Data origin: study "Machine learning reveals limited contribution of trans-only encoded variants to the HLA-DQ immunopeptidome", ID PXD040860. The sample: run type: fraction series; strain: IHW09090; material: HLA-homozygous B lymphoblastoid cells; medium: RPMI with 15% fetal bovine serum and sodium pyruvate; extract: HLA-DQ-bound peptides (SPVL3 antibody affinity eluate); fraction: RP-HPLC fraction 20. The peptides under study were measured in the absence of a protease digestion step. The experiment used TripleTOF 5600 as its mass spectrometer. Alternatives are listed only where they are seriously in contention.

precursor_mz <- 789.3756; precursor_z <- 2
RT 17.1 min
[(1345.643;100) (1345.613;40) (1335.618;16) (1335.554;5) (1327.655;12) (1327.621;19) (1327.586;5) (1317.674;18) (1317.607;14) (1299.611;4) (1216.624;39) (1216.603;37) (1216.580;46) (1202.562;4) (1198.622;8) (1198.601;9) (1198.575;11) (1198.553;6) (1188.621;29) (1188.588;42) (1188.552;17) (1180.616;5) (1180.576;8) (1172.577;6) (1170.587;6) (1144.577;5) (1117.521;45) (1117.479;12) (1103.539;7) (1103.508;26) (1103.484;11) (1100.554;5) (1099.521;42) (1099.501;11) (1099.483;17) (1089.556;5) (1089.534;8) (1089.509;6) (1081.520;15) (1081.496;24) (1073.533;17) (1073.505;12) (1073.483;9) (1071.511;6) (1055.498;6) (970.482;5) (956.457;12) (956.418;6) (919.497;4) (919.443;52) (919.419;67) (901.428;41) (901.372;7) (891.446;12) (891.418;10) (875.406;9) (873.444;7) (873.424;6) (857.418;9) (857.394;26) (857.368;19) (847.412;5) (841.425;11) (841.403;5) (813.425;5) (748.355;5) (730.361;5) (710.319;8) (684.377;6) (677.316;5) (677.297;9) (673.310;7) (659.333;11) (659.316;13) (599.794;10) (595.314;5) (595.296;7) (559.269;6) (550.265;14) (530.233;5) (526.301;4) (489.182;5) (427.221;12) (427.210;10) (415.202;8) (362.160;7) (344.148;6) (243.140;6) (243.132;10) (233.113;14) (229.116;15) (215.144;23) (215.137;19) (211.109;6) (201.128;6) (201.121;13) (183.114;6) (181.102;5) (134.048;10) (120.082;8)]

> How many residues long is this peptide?
14 residues.

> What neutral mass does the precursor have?
1576.737 Da, the result of (m/z minus 1.00728) times 2.

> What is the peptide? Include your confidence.
EIFDSRGNPTVEVD (secure, 99%)

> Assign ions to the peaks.
120.082 (F immonium), 215.137 (a2), 233.113 (y2), 243.132 (b2), 344.148 (y3-H2O), 362.160 (y3), 415.202 (int SRGN), 427.221 (int PTVE), 550.265 (b10-H2O(2+)), 559.269 (b10(2+)), 599.794 (b11-H2O(2+)), 659.316 (y12-H2O(2+)), 659.333 (y6), 673.310 (b12(2+)), 730.361 (b6-H2O), 748.355 (b6), 901.428 (b8-H2O), 919.419 (b8), 1055.498 (y10-H2O), 1073.533 (y10), 1089.534 (a10), 1099.521 (b10-H2O), 1117.521 (b10), 1188.552 (y11), 1198.575 (b11-H2O), 1216.603 (b11), 1317.607 (y12-H2O), 1327.621 (b12-H2O), 1335.618 (y12), 1345.643 (b12)

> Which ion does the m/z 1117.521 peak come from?
mz=1117.521; ion=b10; description=the first 10 residues (EIFDSRGNPT), charge 1+

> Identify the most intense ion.
m/z 1345.643 is identified as b12, representing the first 12 residues (EIFDSRGNPTVE), charge 1+.

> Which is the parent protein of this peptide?
Alpha-enolase (ENO1, P06733), residues 10 to 23.

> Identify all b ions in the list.
b2, b6, b8, b10, b11 and b12.